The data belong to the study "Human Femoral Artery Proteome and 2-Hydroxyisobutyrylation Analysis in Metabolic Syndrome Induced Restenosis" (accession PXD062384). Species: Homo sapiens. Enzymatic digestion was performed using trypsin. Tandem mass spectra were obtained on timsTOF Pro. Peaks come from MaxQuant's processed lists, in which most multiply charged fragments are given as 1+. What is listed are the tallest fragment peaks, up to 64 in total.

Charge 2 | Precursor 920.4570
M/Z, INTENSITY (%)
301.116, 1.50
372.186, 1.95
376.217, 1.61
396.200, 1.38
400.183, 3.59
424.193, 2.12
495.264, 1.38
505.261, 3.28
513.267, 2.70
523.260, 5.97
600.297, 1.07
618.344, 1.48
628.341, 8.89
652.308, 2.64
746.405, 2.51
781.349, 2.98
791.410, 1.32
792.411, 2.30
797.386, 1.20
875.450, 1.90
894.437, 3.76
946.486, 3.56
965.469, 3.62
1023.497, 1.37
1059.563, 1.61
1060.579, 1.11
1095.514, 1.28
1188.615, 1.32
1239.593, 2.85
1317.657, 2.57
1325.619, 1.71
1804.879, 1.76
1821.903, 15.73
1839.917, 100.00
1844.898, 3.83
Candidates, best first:
1. HSQAVEELAEQLEQTK [99%]
Modifications: none
Molecular formula: C77H126N22O30
Theoretical neutral mass: 1838.9010 Da
Precursor mass error: -0.9 ppm
Species: Homo sapiens
Observed mass: 1838.899 Da
Identified fragments: 376.22 y3, 396.20 a4, 424.19 b4, 495.26 a5, 505.26 y4, 523.26 b5, 618.34 y5, 652.31 b6, 746.41 y6, 781.35 b7, 875.45 y7, 894.44 b8, 946.49 y8, 965.47 b9, 1059.56 y9, 1188.62 y10, 1317.66 y11, 1839.92 parent